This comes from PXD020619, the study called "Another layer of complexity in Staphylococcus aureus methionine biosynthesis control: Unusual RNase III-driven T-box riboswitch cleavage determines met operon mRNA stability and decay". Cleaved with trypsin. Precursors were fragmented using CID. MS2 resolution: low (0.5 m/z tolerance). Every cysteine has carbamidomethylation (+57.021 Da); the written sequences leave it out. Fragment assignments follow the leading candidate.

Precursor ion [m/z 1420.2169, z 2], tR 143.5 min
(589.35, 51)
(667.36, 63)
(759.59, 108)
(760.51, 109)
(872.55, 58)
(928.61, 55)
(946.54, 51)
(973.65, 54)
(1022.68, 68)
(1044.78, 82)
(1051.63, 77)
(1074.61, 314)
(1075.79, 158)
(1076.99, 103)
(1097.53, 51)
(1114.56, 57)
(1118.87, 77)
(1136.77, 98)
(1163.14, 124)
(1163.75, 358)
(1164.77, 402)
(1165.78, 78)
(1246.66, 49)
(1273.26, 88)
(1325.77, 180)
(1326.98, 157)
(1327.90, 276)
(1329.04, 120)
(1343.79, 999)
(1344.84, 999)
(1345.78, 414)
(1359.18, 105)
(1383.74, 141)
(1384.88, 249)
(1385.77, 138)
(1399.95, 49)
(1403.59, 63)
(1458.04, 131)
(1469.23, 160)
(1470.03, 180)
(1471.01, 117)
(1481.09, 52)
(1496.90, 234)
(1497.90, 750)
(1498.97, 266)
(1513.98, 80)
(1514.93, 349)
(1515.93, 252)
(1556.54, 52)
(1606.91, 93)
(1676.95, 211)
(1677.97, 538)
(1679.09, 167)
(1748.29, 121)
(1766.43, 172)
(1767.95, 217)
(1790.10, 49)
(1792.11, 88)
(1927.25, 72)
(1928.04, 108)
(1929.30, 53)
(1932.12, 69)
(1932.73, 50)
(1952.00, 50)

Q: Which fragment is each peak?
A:
mz,ion
589.35,y5
759.59,y7 +AV
1074.61,y10 +SID
1246.66,y12 +GD
1343.79,y13 +P
1513.98,y15 +GI
1676.95,y16 +Y
1790.10,y17 +L
1927.25,y18 +H
1384.88,y25++
1163.75,b10
1383.74,b12 +YG
1496.90,b13 +I
1325.77,y13-H2O
667.36,b6-H2O
1022.68,a9
1075.79,y10 isotope
1344.84,y13 isotope

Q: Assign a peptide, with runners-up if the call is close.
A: ALQAWDIDHLYGIPGDSIDAVVDSLR
Match confidence: firm, 99%
Runners-up: none

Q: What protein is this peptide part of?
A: Pyruvate oxidase (poxB, A0A0H3KIX5), residues 13 to 38.

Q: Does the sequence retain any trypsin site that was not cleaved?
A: Zero.

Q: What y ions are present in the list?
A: y5, y7, y10, y12, y13, y15, y16, y17, y18 and y25.

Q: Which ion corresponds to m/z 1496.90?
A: Peak at m/z 1496.90, assigned b13: the first 13 residues (ALQAWDIDHLYGI), charge 1+.